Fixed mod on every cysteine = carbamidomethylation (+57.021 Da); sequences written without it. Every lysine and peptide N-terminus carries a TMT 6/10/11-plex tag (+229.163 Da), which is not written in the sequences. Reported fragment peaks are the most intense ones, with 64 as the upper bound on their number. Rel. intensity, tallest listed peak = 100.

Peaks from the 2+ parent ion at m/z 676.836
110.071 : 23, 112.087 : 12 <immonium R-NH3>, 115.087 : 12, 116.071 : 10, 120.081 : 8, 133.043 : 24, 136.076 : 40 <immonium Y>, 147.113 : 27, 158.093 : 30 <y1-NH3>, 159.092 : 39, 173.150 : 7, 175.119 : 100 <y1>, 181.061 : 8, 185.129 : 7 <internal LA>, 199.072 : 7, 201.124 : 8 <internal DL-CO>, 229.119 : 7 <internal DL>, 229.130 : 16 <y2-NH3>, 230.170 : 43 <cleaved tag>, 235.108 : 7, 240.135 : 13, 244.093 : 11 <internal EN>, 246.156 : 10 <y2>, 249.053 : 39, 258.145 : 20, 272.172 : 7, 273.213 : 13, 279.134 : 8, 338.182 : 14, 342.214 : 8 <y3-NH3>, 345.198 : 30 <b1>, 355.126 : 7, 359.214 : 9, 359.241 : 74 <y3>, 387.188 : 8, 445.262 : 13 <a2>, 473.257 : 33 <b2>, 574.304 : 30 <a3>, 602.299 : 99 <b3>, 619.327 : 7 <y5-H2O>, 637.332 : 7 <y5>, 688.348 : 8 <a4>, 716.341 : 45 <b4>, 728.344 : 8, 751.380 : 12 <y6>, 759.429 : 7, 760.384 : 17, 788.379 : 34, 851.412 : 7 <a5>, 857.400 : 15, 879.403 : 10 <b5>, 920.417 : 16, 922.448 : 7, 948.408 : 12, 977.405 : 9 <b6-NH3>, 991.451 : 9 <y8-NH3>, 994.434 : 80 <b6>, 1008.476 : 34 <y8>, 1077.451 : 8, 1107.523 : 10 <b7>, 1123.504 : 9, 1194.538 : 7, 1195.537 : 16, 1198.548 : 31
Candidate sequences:
  DQENYDLAR, 99%
Theoretical neutral mass: 1351.6571 Da; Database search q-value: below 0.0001; Protein match: Transcription factor E2F2 (E2f2, O77051); Location: 146-154; Organism: Drosophila melanogaster; Neutral mass: 1351.657 Da; Residues whose order the peaks leave open: none

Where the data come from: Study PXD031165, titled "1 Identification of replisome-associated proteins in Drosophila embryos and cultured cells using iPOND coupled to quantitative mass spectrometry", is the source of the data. organism=Drosophila melanogaster. Sample details: extract: iPOND streptavidin pull-down of EdU-labelled nascent chromatin; multiplexed conditions: EdU pulse and thymidine chase replicates. The sample was digested using trypsin. The data were collected using HCD fragmentation.